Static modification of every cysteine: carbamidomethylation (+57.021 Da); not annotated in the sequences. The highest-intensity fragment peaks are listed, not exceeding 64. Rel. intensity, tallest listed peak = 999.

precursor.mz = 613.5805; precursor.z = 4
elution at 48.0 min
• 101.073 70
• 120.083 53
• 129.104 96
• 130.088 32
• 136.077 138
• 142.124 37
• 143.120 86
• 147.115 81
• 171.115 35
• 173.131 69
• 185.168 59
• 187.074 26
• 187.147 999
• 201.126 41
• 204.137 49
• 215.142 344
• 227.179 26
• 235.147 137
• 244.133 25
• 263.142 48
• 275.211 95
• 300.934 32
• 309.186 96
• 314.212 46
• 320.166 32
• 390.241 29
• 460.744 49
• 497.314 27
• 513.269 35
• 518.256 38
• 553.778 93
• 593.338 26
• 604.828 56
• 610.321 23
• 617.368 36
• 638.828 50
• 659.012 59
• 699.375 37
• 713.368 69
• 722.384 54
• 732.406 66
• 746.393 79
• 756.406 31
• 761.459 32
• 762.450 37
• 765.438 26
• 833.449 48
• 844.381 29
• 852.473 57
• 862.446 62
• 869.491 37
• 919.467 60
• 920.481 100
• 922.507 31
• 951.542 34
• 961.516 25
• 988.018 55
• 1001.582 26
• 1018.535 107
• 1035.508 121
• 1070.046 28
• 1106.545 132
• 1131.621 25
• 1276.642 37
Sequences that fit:
- TIVYGLDKDAVGIADSTDNIDKK [99%]
Mods: none
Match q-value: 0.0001
Neutral mass: 2450.293 Da
Fragment assignments: {"y1-H2O": 129.104, "y1-NH3": 130.088, "Y immonium": 136.077, "int. GL-CO": 143.120, "y1": 147.115, "int. GL": 171.115, "int. DA": 187.074, "a2": 187.147, "b2": 215.142, "int. VY-CO": 235.147, "int. DK": 244.133, "int. VY": 263.142, "y2": 275.211, "y5^2": 309.186, "b3": 314.212, "int. VYG": 320.166, "y3": 390.241, "y8^2": 460.744, "y9^2": 518.256, "y10^2": 553.778, "y11^2": 610.321, "y5": 617.368, "y12^2": 638.828, "y19^3": 659.012, "y20^3": 713.368, "y21^3": 746.393, "y7": 833.449, "y8": 920.481, "y19^2": 988.018, "y9": 1035.508, "y10": 1106.545}

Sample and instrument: Recorded for this sample: material: bacterial cells; medium: meat simulation medium; time: exponential growth phase. The digest was prepared with trypsin. Instrument and fragmentation method: Q Exactive HF-X, HCD.